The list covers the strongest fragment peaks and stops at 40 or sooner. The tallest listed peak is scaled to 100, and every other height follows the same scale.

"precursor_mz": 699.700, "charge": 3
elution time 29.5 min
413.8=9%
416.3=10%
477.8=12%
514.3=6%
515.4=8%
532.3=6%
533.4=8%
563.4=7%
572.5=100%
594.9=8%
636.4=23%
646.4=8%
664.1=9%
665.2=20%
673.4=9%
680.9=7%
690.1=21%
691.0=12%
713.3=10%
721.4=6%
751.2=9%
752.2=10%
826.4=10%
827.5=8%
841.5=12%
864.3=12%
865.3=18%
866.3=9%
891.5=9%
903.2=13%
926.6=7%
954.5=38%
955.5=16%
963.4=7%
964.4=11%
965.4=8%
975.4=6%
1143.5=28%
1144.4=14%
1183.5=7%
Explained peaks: y4+ 416.3 | y5+ +V 515.4 | y9+ 975.4 | y11+ +PA 1143.5 | y11++ 572.5 | y12++ +Q 636.4 | y14++ +GL 721.4 | b8+ 826.4 | b8++ 413.8 | b9+ +Q 954.5 | b9++ 477.8 | b16++ 841.5 | y11-H2O++ 563.4 | b7+ or y7-H2O+ 713.3 | b9+ 13C 955.5 | y11+ 13C 1144.4
Best hit: DLKIDAGLQPADEDTVVAAR
Estimated confidence: fairly high
Modifications: none | Chemical formula: C89H149N25O33 | Calculated mass: 2096.0750 Da | Backbone bonds with an ion: 6 of 19 | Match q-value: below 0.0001 | From protein: Propanediol dehydratase (pduC, A0AAC9QSZ4) | Residues whose order the peaks leave open: D1-A6, G7-L8, P10-A11, D12-T15, V17-R20

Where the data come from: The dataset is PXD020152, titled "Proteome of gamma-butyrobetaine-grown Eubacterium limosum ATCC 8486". Derived from Eubacterium limosum. Sample conditions: strain: ATCC 8486; genome: CP019962.1; material: cells; treatment: gamma-butyrobetaine as growth substrate; dose: 50 mM; medium: defined anaerobic low salt medium. Digested with trypsin. Measured on Orbitrap Fusion. Fragment m/z values are accurate only to about 0.5.